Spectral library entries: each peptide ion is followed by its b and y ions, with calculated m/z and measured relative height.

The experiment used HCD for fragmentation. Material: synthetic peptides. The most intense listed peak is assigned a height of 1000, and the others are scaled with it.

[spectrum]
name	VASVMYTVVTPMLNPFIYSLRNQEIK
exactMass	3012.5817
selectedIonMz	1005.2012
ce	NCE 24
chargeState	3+
147.113[63] <y1+>
171.113[154] <b2+>
258.145[85] <b3+>
260.197[53] <y2+>
357.213[76] <b4+>
752.365[80] <b7+>
851.433[104] <b8+>
950.502[112] <b9+>
982.027[1000] <y16++>
1032.551[687] <y17++>
1082.085[949] <y18++>
1131.619[409] <y19++>
1182.143[530] <y20++>
1263.675[319] <y21++>
1263.706[319] <y10+>
1329.195[290] <y22++>

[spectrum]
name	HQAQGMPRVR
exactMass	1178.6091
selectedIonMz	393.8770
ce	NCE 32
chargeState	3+
175.119[1000] <y1+>
266.125[130] <b2+>
274.187[230] <y2+>
337.162[55] <b3+>
358.205[55] <y6++>
422.235[140] <y7++>
457.753[762] <y8++>
521.782[702] <y9++>
527.341[93] <y4+>
715.403[83] <y6+>

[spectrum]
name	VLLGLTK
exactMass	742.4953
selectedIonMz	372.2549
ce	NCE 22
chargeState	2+
147.113[12] <y1+>
213.160[286] <b2+>
248.160[38] <y2+>
266.179[12] <y5++>
322.721[14] <y6++>
326.244[13] <b3+>
361.245[12] <y3+>
383.265[3] <b4+>
418.266[150] <y4+>
496.349[1] <b5+>
531.350[1000] <y5+>
597.397[1] <b6+>
644.434[254] <y6+>

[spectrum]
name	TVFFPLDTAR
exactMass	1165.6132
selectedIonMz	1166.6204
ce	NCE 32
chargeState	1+
175.119[360] <y1+>
201.123[127] <b2+>
246.156[74] <y2+>
347.204[1000] <y3+>
348.192[273] <b3+>
462.231[107] <y4+>
495.260[41] <b4+>
592.313[22] <b5+>
672.367[159] <y6+>
705.397[24] <b6+>
819.436[73] <y7+>
966.504[39] <y8+>

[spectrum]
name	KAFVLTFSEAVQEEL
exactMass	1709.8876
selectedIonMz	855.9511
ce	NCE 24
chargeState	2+
132.102[155] <y1+>
200.139[33] <b2+>
261.145[159] <y2+>
347.208[58] <b3+>
390.187[192] <y3+>
446.276[224] <b4+>
512.279[30] <b9++>
518.246[355] <y4+>
547.798[182] <b10++>
559.360[339] <b5+>
597.332[183] <b11++>
617.314[104] <y5+>
660.408[186] <b6+>
661.361[182] <b12++>
688.351[65] <y6+>
725.882[533] <b13++>
790.404[353] <b14++>
807.476[270] <b7+>
894.508[67] <b8+>
904.426[87] <y8+>
1023.551[167] <b9+>
1051.494[57] <y9+>
1094.588[487] <b10+>
1152.542[58] <y10+>
1193.656[1000] <b11+>
1265.626[52] <y11+>
1321.715[446] <b12+>
1450.758[272] <b13+>

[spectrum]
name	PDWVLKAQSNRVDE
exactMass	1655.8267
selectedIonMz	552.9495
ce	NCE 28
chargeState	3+
148.060[52] <y1+>
213.087[446] <b2+>
263.087[30] <y2+>
362.156[5] <y3+>
370.211[5] <b6++>
399.166[161] <b3+>
405.729[19] <b7++>
424.199[10] <y7++>
459.717[14] <y8++>
469.758[15] <b8++>
498.235[87] <b4+>
518.257[13] <y4+>
523.765[150] <y9++>
580.307[391] <y10++>
611.319[57] <b5+>
629.841[386] <y11++>
632.300[36] <y5+>
648.346[14] <b11++>
719.332[164] <y6+>
722.881[1000] <y12++>
739.414[9] <b6+>
755.394[27] <b13++>
780.394[811] <y13++>
810.451[6] <b7+>
847.390[98] <y7+>
918.428[186] <y8+>
1046.522[45] <y9+>
1159.607[45] <y10+>
1258.675[5] <y11+>

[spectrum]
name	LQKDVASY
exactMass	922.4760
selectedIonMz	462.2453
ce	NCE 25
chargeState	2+
182.081[1000] <y1+>
242.150[389] <b2+>
269.113[920] <y2+>
328.192[40] <b6++>
340.150[74] <y3+>
370.245[24] <b3+>
371.708[105] <b7++>
405.703[63] <y7++>
485.272[76] <b4+>
584.340[170] <b5+>
655.377[583] <b6+>
682.341[927] <y6+>
742.409[497] <b7+>
810.399[408] <y7+>

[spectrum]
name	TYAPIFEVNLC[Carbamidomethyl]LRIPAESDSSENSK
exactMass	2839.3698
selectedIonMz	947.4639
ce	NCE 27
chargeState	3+
147.113[23] <y1+>
234.145[30] <y2+>
265.118[634] <b2+>
336.155[291] <b3+>
348.188[42] <y3+>
433.208[36] <b4+>
546.292[30] <b5+>
564.262[15] <y5+>
575.747[70] <y11++>
651.294[115] <y6+>
710.339[84] <y13++>
766.881[44] <y14++>
846.896[144] <y15++>
853.353[59] <y8+>
903.439[91] <y16++>
960.460[339] <y17++>
982.396[39] <y9+>
1009.994[298] <y18++>
1053.433[20] <y10+>
1074.516[334] <y19++>
1139.065[35] <b20++>
1148.050[888] <y20++>
1150.486[302] <y11+>
1204.592[176] <y21++>
1253.118[1000] <y22++>
1263.570[25] <y12+>
1288.637[295] <y23++>
1419.671[18] <y13+>
1692.786[14] <y15+>

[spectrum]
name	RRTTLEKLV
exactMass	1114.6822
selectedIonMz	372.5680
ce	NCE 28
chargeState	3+
118.086[143] <y1+>
157.108[4] <b2++>
207.632[3] <b3++>
231.170[47] <y2+>
258.156[12] <b4++>
301.200[11] <y5++>
314.698[27] <b5++>
359.265[5] <y3+>
379.219[200] <b6++>
414.257[7] <b3+>
443.267[1000] <b7++>
488.308[8] <y4+>
499.809[147] <b8++>
757.432[16] <b6+>
885.526[12] <b7+>

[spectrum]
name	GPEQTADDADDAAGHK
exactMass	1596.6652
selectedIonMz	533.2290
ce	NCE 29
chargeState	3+
147.113[88] <y1+>
155.081[526] <b2+>
206.619[11] <y4++>
242.137[105] <y5++>
284.124[326] <b3+>
284.172[127] <y2+>
299.651[145] <y6++>
341.193[267] <y3+>
357.164[166] <y7++>
392.683[163] <y8++>
412.183[180] <b4+>
412.230[386] <y4+>
450.196[144] <y9++>
483.267[438] <y5+>
507.710[242] <y10++>
513.230[102] <b5+>
543.228[263] <y11++>
584.267[80] <b6+>
593.752[418] <y12++>
598.294[609] <y6+>
657.781[111] <y13++>
699.294[106] <b7+>
713.321[1000] <y7+>
722.303[188] <y14++>
784.358[318] <y8+>
814.321[331] <b8+>
885.358[39] <b9+>
899.385[259] <y9+>
1000.385[43] <b10+>
1014.412[356] <y10+>
1085.449[113] <y11+>
1115.412[92] <b11+>
1186.497[120] <y12+>

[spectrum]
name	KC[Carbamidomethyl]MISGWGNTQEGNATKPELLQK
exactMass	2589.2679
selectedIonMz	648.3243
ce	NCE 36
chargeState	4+
147.113[231] <y1+>
275.171[206] <y2+>
289.133[98] <b2+>
310.648[19] <b5++>
364.221[91] <y6++>
388.255[148] <y3+>
420.173[136] <b3+>
428.269[44] <y7++>
460.710[25] <b8++>
478.792[20] <y8++>
501.340[166] <y4+>
514.311[49] <y9++>
533.257[199] <b4+>
568.255[43] <b10++>
571.332[33] <y10++>
599.843[170] <y11++>
620.289[124] <b5+>
630.382[50] <y5+>
632.284[27] <b11++>
654.305[22] <b18+++>
664.364[227] <y12++>
677.311[395] <b6+>
727.435[1000] <y6+>
778.918[86] <y14++>
835.939[27] <y15++>
855.530[178] <y7+>
863.390[130] <b7+>
920.412[125] <b8+>
956.578[143] <y8+>
1027.615[85] <y9+>
1034.455[87] <b9+>
1141.658[22] <y10+>
1198.679[144] <y11+>
1327.722[76] <y12+>

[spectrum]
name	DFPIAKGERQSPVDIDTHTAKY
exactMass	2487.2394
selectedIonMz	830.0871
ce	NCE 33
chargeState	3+
182.081[100] <y1+>
263.103[774] <b2+>
310.176[1000] <y2+>
360.155[926] <b3+>
381.213[393] <y3+>
473.239[134] <b4+>
482.261[376] <y4+>
532.256[27] <y9++>
544.277[130] <b5+>
571.801[31] <b10++>
615.317[57] <b11++>
619.320[211] <y5+>
630.317[83] <y11++>
713.378[98] <b13++>
720.367[511] <y6+>
729.393[37] <b7+>
770.891[145] <b14++>
815.913[45] <y14++>
827.433[77] <b15++>
835.394[170] <y7+>
884.947[131] <b16++>
908.945[515] <y16++>
935.471[62] <b17++>
948.479[214] <y8+>
972.992[277] <y17++>
1008.511[603] <y18++>
1014.537[84] <b9+>
1063.505[122] <y9+>
1065.053[176] <y19++>
1113.579[369] <y20++>
1259.627[86] <y11+>